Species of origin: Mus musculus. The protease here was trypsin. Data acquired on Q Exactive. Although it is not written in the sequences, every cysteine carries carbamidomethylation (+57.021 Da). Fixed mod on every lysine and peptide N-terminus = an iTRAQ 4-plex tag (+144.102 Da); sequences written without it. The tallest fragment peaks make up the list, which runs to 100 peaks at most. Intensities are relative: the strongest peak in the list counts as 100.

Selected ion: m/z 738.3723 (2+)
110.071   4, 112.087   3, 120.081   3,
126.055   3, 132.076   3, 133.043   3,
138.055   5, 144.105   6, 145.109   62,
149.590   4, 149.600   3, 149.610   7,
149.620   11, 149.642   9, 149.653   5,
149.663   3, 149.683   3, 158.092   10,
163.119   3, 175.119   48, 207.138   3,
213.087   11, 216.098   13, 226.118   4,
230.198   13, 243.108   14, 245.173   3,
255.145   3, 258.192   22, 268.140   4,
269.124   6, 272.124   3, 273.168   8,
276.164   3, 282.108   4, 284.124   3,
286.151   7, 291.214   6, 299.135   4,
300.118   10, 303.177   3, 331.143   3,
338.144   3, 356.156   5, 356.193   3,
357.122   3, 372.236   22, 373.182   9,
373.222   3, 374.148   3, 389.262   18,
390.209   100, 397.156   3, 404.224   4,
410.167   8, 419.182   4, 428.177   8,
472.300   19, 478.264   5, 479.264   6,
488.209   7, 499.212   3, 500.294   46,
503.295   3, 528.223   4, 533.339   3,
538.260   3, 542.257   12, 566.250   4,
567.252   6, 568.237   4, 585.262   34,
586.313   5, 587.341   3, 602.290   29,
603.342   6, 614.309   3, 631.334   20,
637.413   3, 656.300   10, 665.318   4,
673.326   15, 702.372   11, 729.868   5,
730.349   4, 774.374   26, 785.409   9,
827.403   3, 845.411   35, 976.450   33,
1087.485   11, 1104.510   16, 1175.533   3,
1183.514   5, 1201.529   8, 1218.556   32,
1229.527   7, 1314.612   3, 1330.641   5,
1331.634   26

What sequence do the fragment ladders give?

The precursor appears at m/z 738.3723 with charge 2+; its neutral mass is 1474.730 Da.

y ions read from the C-terminal end; the starting point is water plus a proton (19.018):
y1 175.119: +156.101 = R
y2 303.177: +128.058 = Q
y3 390.209: +87.032 = S
y5 602.290: +212.081 = a gap (could be D + P, in either order)
y6 673.326: +71.036 = A
y7 774.374: +101.048 = T
y8 845.411: +71.037 = A
y9 976.450: +131.039 = M
y10 1104.510: +128.060 = Q
y11 1218.556: +114.046 = N
What is left from the last y ion to MH+: 257.18 = L/I with the terminal +144.10

b fragments, read from the N-terminus, starting with one proton (1.007):
b1 258.192: +257.185 = L/I with the terminal +144.10
b2 372.236: +114.044 = N
b3 500.294: +128.058 = Q
b4 631.334: +131.040 = M
b5 702.372: +71.038 = A

That gives LNQMATA[212.081]SQR; these steps do not settle the rest. Any L could be I.

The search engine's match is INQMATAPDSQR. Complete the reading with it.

PD weighs 212.080, for the gap of 212.081.
Calculated mass 1474.732 Da; observed 1474.730 Da.

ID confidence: confident, 99%
Fragment assignments:
y3 390.209
intact tag 145.109
y1 175.119
b3 500.294
y8 845.411
y5-NH3 585.262
y9 976.450
y11 1218.556
y5 602.290
y7 774.374
b2 372.236
b1 258.192
b4 631.334
a3 472.300
y10 1104.510
y6 673.326
NQ internal 243.108
a1 230.198
SQ internal 216.098
PD internal 213.087
b5 702.372
y10-NH3 1087.485
PDS internal 300.118
y1-NH3 158.092
y6-NH3 656.300
b6-H2O 785.409
y3-NH3 373.182
PDSQ internal 428.177
y11-NH3 1201.529
y4-NH3 488.209
y2-NH3 286.151
a4 603.342
PDS-H2O internal 282.108
y2 303.177
NQM internal 374.148
imm R-NH3 112.087
b4-NH3 614.309
QMA internal 331.143
APD internal 284.124
y8-H2O 827.403